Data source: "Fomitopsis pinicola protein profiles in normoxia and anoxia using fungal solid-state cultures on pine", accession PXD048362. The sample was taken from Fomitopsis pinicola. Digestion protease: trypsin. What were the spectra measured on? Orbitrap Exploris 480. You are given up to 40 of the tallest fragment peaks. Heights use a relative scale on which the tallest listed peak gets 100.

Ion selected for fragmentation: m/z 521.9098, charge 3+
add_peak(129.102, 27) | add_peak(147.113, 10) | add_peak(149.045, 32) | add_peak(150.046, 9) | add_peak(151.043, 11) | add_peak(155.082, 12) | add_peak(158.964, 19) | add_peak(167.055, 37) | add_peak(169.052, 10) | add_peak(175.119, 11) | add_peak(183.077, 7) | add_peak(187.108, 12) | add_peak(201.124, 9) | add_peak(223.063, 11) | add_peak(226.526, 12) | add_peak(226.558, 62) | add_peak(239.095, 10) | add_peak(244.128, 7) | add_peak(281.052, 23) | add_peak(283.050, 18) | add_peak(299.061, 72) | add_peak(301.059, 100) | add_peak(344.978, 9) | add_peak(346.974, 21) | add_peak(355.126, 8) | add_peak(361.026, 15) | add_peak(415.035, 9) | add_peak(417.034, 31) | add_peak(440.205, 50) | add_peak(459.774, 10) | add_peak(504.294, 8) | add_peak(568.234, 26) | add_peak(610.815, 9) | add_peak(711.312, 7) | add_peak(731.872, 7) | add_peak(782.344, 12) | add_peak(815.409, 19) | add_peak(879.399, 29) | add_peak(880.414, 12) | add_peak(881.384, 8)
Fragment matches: 147.113 [y1 +K], 711.312 [y5], 782.344 [y6 +A], 879.399 [y7 +P], 440.205 [y7(2+)], 129.102 [y1-18], 815.409 [y7-64], 183.077 [b2-17], 355.126 [b4-17], 568.234 [b6-18]
Rank 1: QADGVDVPAC[Carbamidomethyl]EM[Oxidation]KK
Posterior probability: 0.90
Not ruled out: n/a
Mods: carbamidomethylation on C10 and oxidation on M12 | Formula: C63H106N18O24S2 | Explained intensity: 24% | Bonds covered: 4 of 13 | Protein: 5-methyltetrahydropteroyltriglutamate--homocysteine S-methyltransferase (FOMPIDRAFT_1022298, S8EFF6)